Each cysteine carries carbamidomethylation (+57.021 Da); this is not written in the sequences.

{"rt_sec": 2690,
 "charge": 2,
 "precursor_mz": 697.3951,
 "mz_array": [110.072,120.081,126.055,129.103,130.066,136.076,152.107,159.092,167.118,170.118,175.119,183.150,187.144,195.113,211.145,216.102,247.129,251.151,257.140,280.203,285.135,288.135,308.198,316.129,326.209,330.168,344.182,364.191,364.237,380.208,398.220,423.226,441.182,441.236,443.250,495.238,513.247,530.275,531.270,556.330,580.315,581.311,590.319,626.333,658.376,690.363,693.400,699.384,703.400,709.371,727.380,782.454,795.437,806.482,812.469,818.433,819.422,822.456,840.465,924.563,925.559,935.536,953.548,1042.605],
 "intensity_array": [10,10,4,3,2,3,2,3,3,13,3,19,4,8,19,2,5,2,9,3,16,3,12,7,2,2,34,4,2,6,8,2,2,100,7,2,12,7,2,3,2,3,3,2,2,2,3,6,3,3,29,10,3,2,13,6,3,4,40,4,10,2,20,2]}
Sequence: HFIDK[hydroxyisobutyryl]LLPPID
Est. probability: 0.90
Calculated monoisotopic mass: 1392.7653 Da
Share of listed intensity explained: 78%
Bonds covered: 8 of 10
Protein: Acyl-protein thioesterase 1 (Lypla1, P97823)
Location: 220-230
Taxon: Mus musculus
Precursor neutral mass: 1392.776 Da
Order not shown by the fragments: H1-F2, I10-D11
Assigned peaks: imm H at 110.072; imm F at 120.081; int(PP-CO) at 167.118; int(LP-CO) at 183.150; int(PP) at 195.113; int(LP) at 211.145; y2 at 247.129; a2 at 257.140; b2 at 285.135; int(LPP) at 308.198; int(DK[hydroxyisobutyryl]) at 330.168; y3 at 344.182; b5++ at 364.191; b3-H2O at 380.208; b3 at 398.220; y4-H2O at 423.226; y4 at 441.236; int(IDK[hydroxyisobutyryl]) at 443.250; b4-H2O at 495.238; b4 at 513.247; int(FIDK[hydroxyisobutyryl]) at 590.319; a5 at 699.384; b5-H2O at 709.371; b5 at 727.380; a6 at 812.469; b6-H2O at 822.456; b6 at 840.465; a7 at 925.559; b7-H2O at 935.536; b7 at 953.548

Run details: The sample originates from Mus musculus. Digest: trypsin. Instrument and fragmentation method: Q Exactive Plus, HCD.